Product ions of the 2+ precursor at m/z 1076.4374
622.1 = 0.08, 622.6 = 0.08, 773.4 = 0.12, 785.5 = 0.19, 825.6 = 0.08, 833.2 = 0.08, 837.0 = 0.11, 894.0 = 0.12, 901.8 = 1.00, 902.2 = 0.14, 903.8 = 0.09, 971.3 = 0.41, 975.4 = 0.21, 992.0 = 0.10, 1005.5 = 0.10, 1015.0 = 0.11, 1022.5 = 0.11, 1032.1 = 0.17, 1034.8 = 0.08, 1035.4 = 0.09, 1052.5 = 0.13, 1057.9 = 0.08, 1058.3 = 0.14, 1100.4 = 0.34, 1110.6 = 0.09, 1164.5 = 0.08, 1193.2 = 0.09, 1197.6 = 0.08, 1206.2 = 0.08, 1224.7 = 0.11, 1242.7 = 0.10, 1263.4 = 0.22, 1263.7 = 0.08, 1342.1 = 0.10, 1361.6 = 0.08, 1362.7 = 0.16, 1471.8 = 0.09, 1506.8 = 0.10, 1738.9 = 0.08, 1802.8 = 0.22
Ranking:
#1 AMFPNNDVYEGEYC[+57.0215]EGTR - 0.90
Chemical formula: C91H130N24O33S2; Precursor mass error: -3.3 ppm; Matched intensity: 58%; Bonds covered: 8 of 17; Protein match: Uncharacterized protein (AB1Y20_018008, A0AB34JPP1); Organism: Prymnesium parvum; Observed mass: 2150.860 Da; Order taken from the database: A1-M2, P4-D7, G11-E12, C14-R18
Assigned peaks: [(622.1, "y5"), (785.5, "y6"), (971.3, "y8"), (1100.4, "y9"), (1263.4, "y10"), (1362.7, "y11"), (1802.8, "y15"), (901.8, "y15²⁺"), (975.4, "y16²⁺"), (1052.5, "b9"), (1032.1, "y17-H2O²⁺"), (773.4, "b7-NH3"), (1035.4, "b9-NH3"), (1164.5, "b10-NH3")]

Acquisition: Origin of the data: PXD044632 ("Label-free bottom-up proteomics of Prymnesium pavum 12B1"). The sample was prepared from Prymnesium parvum. Recorded for this sample: strain: 12B1; material: lyophilized cell pellet; extract: tryptic peptides (urea/SDS lysate). Enzymatic digestion was performed using trypsin. MS/MS on Orbitrap Fusion, fragmentation by CID. Low-resolution MS/MS; allow 0.5 m/z on fragment masses.